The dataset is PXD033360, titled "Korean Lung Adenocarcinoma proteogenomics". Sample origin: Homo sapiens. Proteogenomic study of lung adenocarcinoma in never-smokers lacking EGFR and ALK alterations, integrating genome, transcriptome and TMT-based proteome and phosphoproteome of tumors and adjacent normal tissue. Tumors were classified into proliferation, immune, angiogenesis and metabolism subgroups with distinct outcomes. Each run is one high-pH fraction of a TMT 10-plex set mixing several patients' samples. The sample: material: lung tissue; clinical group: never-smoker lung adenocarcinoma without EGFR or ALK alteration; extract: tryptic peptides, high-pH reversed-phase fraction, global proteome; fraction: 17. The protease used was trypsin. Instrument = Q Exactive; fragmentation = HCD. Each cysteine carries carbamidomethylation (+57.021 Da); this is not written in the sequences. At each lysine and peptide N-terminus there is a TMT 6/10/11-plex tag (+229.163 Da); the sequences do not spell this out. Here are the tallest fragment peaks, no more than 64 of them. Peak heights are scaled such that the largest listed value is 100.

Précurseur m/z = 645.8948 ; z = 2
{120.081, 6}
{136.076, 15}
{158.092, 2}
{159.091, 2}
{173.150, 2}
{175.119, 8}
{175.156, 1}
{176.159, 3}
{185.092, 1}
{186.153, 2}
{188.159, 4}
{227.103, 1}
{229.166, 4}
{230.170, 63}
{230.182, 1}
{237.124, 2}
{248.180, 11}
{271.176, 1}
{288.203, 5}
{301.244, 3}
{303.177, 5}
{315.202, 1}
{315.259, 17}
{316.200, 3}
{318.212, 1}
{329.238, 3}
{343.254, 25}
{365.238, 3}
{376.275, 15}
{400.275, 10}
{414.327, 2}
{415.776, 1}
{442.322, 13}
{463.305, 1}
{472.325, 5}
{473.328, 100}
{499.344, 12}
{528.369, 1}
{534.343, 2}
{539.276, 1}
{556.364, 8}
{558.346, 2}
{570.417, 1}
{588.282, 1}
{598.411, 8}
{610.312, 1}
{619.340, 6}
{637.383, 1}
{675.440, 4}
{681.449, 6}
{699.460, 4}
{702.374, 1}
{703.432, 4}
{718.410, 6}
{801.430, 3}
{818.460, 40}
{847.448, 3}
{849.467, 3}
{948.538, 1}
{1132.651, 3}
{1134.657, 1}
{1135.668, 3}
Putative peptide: IVNFDPK
How sure: tentative
Next best: LVNFDPK (tentative)
The sequence fits with Ile and with Leu.
Observed mass: 1289.775 Da
Peak assignments, taking the likeliest candidate: 120.081 immonium F | 230.170 whole tag | 315.259 a1 | 343.254 b1 | 376.275 y1 | 414.327 a2 | 442.322 b2 | 473.328 y2 | 528.369 a3 | 556.364 b3 | 637.383 p-17^2 | 675.440 a4 | 703.432 b4 | 801.430 b5-17 | 818.460 b5 | 849.467 y5 | 948.538 y6
Probable co-eluting peptide: VAVVTYNNEVTTEIR (3+, m/z 646.36): 175.119 y1 | 288.203 y2 | 400.275 b2 | 499.344 b3 | 598.411 b4 | 619.340 y5 | 699.460 b5 | 718.410 y6 | 847.448 y7